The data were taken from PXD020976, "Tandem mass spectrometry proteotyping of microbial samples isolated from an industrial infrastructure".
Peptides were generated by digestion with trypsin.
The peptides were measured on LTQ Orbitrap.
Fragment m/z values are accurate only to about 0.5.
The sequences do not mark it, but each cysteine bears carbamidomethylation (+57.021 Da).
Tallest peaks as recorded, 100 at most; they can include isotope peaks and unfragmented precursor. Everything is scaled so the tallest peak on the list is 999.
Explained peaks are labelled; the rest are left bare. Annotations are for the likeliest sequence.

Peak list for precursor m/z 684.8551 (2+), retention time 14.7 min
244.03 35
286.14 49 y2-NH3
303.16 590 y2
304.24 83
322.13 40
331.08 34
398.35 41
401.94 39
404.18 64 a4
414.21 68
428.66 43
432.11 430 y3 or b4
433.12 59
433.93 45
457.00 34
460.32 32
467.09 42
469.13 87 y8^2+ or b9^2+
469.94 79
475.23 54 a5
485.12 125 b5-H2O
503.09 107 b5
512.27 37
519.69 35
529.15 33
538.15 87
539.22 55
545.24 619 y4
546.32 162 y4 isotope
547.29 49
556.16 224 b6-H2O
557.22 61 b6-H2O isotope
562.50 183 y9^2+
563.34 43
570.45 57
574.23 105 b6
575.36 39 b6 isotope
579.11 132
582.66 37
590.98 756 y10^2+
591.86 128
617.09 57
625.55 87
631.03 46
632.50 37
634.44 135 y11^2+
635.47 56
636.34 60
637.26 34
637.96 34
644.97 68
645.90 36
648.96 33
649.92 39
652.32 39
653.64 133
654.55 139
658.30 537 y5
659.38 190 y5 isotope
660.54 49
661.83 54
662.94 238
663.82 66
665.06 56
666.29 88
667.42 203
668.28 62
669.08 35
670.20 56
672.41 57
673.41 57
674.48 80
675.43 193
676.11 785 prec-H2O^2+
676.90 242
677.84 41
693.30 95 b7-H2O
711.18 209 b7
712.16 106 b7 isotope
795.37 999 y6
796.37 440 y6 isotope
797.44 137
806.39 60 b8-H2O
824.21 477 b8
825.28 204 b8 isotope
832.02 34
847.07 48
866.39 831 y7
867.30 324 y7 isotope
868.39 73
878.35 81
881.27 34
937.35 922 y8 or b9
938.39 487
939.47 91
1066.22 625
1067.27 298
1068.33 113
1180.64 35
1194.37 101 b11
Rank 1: TSGWAAHIIEQR - 99%
Mods: none | Formula: C60H93N19O18 | Explained intensity: 63% | Backbone bonds with an ion: 9 of 11 | Precursor neutral mass: 1367.696 Da